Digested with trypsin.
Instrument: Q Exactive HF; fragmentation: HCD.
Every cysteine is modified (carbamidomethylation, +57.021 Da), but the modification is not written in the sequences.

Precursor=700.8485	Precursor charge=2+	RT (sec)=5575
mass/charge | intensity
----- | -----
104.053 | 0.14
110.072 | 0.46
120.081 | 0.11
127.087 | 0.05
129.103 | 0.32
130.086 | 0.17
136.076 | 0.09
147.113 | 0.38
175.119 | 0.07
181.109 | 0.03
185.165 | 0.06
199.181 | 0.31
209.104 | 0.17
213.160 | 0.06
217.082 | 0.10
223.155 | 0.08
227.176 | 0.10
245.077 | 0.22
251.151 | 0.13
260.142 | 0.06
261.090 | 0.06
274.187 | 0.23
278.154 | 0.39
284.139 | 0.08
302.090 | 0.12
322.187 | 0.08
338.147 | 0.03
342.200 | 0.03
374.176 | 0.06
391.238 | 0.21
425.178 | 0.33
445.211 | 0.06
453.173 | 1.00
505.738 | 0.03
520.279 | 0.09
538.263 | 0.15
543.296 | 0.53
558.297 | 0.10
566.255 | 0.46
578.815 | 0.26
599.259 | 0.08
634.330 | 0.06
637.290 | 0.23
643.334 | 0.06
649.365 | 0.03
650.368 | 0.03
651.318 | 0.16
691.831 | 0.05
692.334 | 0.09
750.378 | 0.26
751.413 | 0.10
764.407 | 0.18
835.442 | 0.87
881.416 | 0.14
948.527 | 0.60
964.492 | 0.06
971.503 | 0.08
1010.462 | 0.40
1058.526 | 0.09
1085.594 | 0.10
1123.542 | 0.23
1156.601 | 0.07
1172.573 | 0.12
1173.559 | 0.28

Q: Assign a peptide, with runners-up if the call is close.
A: DEAHIALMELMK (almost certain)

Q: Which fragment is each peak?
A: 147.11 is y1+; 278.15 is y2+; 391.24 is y3+; 520.28 is y4+; 651.32 is y5+; 764.41 is y6+; 835.44 is y7+; 948.53 is y8+; 1085.59 is y9+; 543.30 is y9++; 578.82 is y10++; 643.33 is y11++; 245.08 is b2+; 453.17 is b4+; 566.26 is b5+; 637.29 is b6+; 750.38 is b7+; 881.42 is b8+; 1010.46 is b9+; 505.74 is b9++; 1123.54 is b10+; 129.10 is y1-H2O+; 130.09 is y1-NH3+; 260.14 is y2-H2O+; 634.33 is y11-H2O++; 217.08 is a2+; 425.18 is a4+; 538.26 is a5+; 692.33 is p-NH3++; 181.11 is int(AH-CO); 209.10 is int(AH); 223.16 is int(HI-CO); 251.15 is int(HI); 261.09 is int(ME); 322.19 is int(AHI); 338.15 is int(EAH); 374.18 is int(LME); 445.21 is int(ALME); 104.05 is imm. M; 110.07 is imm. H

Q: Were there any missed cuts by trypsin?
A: No.

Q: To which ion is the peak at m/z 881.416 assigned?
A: The signal at m/z 881.416 corresponds to b8+, namely the first 8 residues (DEAHIALM), charge 1+.

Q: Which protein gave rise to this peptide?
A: F5O11.10 (Q9LNA8), residues 709 to 720; the same sequence is also encoded elsewhere (other genes: 3).

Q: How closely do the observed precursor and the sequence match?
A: The theoretical m/z is 700.8493, which gives an error of -1.1 ppm.